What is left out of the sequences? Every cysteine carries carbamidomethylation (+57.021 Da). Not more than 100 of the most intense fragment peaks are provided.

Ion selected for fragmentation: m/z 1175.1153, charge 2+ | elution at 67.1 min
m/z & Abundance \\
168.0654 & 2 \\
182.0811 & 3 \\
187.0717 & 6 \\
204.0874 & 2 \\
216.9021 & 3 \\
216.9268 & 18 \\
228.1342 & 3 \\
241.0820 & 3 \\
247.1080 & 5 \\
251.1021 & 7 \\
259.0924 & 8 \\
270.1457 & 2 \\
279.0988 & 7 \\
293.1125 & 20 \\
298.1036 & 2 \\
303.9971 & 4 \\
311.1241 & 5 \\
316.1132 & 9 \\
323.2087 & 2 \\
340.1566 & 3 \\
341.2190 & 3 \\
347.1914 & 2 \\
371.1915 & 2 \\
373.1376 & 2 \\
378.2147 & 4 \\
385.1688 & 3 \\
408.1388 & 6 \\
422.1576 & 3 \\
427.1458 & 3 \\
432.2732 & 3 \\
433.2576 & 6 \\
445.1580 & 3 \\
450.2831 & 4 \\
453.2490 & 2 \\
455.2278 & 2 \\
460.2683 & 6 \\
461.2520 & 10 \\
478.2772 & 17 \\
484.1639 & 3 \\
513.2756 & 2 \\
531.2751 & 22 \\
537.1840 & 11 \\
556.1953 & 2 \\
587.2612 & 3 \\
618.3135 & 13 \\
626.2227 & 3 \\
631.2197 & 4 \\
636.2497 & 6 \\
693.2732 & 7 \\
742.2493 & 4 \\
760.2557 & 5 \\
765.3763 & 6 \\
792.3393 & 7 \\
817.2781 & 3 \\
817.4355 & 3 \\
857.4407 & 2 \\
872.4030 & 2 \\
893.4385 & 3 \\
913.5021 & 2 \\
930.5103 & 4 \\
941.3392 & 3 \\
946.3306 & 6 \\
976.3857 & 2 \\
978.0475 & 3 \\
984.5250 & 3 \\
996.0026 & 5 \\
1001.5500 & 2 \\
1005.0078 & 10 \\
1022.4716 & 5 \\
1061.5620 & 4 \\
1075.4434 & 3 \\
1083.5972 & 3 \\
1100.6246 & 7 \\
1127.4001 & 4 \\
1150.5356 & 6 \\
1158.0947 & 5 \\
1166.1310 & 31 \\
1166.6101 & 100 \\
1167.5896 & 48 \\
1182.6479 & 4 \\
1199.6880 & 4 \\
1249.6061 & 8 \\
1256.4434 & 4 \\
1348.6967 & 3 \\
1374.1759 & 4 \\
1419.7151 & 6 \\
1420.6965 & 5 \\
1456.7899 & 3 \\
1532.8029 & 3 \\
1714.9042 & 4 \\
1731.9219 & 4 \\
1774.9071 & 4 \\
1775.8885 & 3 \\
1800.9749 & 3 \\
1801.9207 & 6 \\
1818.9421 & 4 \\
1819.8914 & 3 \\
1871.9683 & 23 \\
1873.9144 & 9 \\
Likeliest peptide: QVIHPNQIAVVQEQFSPSAEK, 99%
Modified residues: none; Calculated monoisotopic mass: 2348.2125 Da; Mass error: +1.5 ppm; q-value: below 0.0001; Observed mass: 2348.216 Da
Marked peaks: y3 +AEK = 347.1914 | y5 +PS = 531.2751 | y6 +S = 618.3135 | y7 +F = 765.3763 | y8 +Q = 893.4385 | y9 +E = 1022.4716 | y10 +Q = 1150.5356 | y11 +V = 1249.6061 | y12 +V = 1348.6967 | y13 +A = 1419.7151 | y14 +I = 1532.8029 | y16 +NQ = 1774.9071 | y17 +P = 1871.9683 | y18(2+) +H = 1005.0078 | y19(2+) +I = 1061.5620 | b2 +QV = 228.1342 | b3 +I = 341.2190 | b4 +H = 478.2772 | b7 +PNQ = 817.4355 | b8 +I = 930.5103 | b9 +A = 1001.5500 | b10 +V = 1100.6246 | b11 +V = 1199.6880 | b13 +QE = 1456.7899 | b15 +QF = 1731.9219 | b16 +S = 1818.9421 | y5-18 = 513.2756 | y18-18(2+) = 996.0026 | b3-18 = 323.2087 | b4-18 = 460.2683 | b4-17 = 461.2520 | b8-17 = 913.5021 | b9-17 = 984.5250 | b10-17 = 1083.5972 | b11-17 = 1182.6479 | b15-17 = 1714.9042 | b16-17 = 1801.9207 | a4 = 450.2831 | parent-17(2+) = 1166.6101 | internal-PSAE = 385.1688 | internal-PNQI = 453.2490

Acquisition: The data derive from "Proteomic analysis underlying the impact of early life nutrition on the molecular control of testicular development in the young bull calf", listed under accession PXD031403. Sample organism: Bos taurus. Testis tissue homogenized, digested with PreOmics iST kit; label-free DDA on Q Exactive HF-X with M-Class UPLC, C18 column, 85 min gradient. The sample: material: testes parenchyma. The peptides result from digestion with trypsin. Method used for fragmentation: HCD.